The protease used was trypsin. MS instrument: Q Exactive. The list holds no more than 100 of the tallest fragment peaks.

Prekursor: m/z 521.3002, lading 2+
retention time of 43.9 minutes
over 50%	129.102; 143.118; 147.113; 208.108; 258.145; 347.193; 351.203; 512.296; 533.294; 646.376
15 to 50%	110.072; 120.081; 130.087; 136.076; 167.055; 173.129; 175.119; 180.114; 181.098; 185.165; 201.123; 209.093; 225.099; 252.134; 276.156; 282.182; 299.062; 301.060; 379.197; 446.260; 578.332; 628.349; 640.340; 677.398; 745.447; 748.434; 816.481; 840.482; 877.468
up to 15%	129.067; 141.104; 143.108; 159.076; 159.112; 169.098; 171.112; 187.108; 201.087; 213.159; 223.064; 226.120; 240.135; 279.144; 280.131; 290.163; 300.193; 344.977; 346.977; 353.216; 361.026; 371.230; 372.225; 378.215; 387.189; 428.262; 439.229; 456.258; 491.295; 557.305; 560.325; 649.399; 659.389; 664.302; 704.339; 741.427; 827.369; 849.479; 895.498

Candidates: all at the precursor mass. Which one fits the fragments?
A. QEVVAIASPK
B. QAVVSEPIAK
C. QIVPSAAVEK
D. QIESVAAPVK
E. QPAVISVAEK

QPAVISVAEK (E).

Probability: 99%
Assigned peaks: y1-H2O 129.102, y1-NH3 130.087, internal PA-CO 141.104, internal AV-CO 143.118, y1 147.113, internal SV-CO 159.112, internal PA 169.098, internal AV 171.112, internal IS-CO 173.129, internal VI-CO 185.165, internal SV 187.108, internal AE 201.087, internal IS 201.123, b2-H2O 208.108, b2-NH3 209.093, internal VI 213.159, b2 226.120, y2-H2O 258.145, y2 276.156, b3-H2O 279.144, b3-NH3 280.131, internal VIS-H2O 282.182, internal VIS 300.193, y3 347.193, internal AVIS 371.230, b4-H2O 378.215, b4-NH3 379.197, internal SVAE 387.189, y4 446.260, b5-H2O 491.295, p-H2O²⁺ 512.296, y5 533.294, b6-H2O 578.332, y6 646.376, b7-H2O 677.398, y7 745.447, b8-H2O 748.434, y8 816.481, b9-H2O 877.468, b9 895.498